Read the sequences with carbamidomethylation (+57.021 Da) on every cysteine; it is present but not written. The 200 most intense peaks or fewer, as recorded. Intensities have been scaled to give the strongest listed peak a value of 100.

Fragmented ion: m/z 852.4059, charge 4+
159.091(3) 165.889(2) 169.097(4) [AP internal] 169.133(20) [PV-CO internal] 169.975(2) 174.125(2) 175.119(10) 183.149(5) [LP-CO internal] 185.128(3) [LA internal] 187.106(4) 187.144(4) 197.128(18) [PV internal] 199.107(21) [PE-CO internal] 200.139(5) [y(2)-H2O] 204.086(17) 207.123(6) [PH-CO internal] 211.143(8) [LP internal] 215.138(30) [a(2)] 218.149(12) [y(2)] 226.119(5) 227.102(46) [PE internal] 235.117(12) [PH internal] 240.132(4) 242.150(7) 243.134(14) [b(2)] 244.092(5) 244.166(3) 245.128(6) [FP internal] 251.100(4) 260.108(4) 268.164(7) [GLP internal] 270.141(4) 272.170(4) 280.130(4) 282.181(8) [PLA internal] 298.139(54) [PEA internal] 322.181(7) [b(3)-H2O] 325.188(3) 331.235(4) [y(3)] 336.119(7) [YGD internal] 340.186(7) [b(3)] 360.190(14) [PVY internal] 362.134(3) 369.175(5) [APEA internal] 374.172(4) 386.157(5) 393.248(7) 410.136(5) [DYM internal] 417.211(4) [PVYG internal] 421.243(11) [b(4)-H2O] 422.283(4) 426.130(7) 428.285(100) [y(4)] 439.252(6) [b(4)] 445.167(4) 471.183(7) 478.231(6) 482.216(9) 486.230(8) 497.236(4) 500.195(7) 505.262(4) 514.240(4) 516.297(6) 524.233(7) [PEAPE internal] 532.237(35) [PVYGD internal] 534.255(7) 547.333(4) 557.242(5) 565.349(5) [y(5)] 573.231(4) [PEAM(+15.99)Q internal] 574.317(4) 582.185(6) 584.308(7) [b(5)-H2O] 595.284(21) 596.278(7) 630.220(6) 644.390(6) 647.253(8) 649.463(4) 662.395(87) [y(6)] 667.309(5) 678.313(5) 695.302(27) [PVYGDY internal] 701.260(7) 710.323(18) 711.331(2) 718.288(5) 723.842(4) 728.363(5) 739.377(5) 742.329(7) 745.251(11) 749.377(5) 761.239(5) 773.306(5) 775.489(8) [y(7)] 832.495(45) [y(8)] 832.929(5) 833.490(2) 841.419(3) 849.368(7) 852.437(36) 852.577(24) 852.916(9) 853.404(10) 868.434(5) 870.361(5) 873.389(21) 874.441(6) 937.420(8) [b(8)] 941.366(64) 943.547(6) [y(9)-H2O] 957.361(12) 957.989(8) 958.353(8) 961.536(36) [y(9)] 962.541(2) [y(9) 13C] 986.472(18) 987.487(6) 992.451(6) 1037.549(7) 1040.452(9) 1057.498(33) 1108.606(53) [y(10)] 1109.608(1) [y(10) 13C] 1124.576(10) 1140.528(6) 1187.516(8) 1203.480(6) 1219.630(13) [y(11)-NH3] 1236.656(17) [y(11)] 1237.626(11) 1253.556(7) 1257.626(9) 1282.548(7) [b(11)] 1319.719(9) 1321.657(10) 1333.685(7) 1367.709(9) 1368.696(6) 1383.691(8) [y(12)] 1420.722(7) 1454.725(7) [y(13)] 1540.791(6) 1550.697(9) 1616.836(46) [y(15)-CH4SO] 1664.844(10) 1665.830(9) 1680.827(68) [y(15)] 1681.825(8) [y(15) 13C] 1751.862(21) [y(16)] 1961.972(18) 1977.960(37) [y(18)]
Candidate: ELPVYGDYMDVFPEAPEAM(+15.99)QFEGLPHPLAK (confidence 50%); alternatively ELPVYGDYM(+15.99)DVFPEAPEAMQFEGLPHPLAK (confidence 45%)
Protein match: Uncharacterized protein (g.14810, A0A1B6EMM2); Measured neutral mass: 3405.594 Da

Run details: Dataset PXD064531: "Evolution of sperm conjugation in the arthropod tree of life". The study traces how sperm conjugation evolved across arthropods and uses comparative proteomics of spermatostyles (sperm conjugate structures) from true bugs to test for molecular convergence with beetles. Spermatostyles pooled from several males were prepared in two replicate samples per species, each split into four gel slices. Experimental condition: organism: Cuerna striata; material: spermatostyles (pooled from several males); extract: SDS-PAGE gel slice, in-gel tryptic digest; fraction: gel slice 3. Digestion protease: trypsin. Instrument = Orbitrap Fusion Lumos.